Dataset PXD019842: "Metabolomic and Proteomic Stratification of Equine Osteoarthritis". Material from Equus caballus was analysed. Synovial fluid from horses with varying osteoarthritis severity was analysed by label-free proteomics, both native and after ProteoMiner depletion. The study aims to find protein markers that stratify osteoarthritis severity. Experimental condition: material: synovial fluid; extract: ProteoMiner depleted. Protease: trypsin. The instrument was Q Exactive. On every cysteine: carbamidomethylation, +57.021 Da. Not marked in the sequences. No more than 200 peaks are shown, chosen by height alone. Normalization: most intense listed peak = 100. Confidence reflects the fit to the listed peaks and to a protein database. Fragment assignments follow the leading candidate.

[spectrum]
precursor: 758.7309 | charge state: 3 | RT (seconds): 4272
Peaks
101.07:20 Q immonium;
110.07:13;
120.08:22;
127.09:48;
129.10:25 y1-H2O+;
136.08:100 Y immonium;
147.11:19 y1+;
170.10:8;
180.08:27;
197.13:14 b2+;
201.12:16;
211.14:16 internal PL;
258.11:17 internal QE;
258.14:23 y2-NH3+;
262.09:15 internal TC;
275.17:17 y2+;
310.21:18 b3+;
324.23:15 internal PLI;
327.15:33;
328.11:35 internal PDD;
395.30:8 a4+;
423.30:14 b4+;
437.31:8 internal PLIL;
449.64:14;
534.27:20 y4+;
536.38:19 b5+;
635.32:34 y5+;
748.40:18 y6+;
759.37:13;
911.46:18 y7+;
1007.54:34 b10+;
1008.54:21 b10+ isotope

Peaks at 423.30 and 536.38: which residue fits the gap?
The residue mass of leucine or isoleucine (L/I) is 113.08, which matches the gap of 113.08.

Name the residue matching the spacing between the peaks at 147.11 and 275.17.
The residue matching the gap of 128.06 is glutamine (Q), residue mass 128.06.

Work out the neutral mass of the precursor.
2273.171 Da. Working: subtract the proton mass 1.00728 from the m/z, then multiply by 3.

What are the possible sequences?
VPLILGSPDDVQEYLTCVQK (very strong)

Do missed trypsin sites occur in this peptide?
No.

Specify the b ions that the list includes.
b2, b3, b4, b5 and b10.

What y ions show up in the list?
y1, y2, y4, y5, y6 and y7.

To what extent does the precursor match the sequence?
Calculated m/z: 758.7277; error: +4.2 ppm.